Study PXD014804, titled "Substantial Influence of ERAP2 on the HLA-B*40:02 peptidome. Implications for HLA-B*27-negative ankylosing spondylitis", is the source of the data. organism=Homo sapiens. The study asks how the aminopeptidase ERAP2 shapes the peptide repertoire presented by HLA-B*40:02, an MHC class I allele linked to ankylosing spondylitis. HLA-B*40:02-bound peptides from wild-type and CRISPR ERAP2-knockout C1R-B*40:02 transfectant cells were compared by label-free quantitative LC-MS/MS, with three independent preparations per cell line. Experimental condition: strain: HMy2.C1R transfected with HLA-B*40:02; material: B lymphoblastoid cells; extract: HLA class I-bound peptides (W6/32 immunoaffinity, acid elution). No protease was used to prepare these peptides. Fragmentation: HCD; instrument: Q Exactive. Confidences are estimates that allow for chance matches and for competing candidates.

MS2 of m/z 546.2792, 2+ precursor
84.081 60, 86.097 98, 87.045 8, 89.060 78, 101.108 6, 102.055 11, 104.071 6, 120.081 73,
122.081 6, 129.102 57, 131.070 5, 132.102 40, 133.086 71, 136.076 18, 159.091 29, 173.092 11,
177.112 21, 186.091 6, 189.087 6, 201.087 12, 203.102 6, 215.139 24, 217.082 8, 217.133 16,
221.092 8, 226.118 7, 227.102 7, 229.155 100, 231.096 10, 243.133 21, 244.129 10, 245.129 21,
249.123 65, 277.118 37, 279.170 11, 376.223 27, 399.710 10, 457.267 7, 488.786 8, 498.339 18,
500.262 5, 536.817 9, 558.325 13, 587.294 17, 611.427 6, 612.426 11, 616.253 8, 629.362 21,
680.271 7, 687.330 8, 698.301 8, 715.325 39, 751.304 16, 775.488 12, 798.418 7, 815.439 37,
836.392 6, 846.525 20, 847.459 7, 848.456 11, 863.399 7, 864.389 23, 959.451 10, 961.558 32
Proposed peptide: FEWAKNSPL
Match probability: 99%
Share of listed intensity explained: 45%
Cleavages seen: 5 of 8
Source protein: Peroxisomal acyl-coenzyme A oxidase 1 (ACOX1, Q15067)
Location: 633-641
Taxon: Homo sapiens
Measured neutral mass: 1090.544 Da
Order not shown by the fragments: F1-E2, K5-S7
Ion assignments: y2+ 229.155 | imm L/I 86.097 | imm F 120.081 | a2+ 249.123 | imm K-NH3 84.081 | y1+ 132.102 | b2+ 277.118 | y7+ 815.439 | imm W 159.091 | y6+ 629.362 | y5+ 558.325 | imm E 102.055 | y7-NH3++ 399.710 | b7+ 863.399 | y7-NH3+ 798.418 | imm K 101.108 | internal WAKN 500.262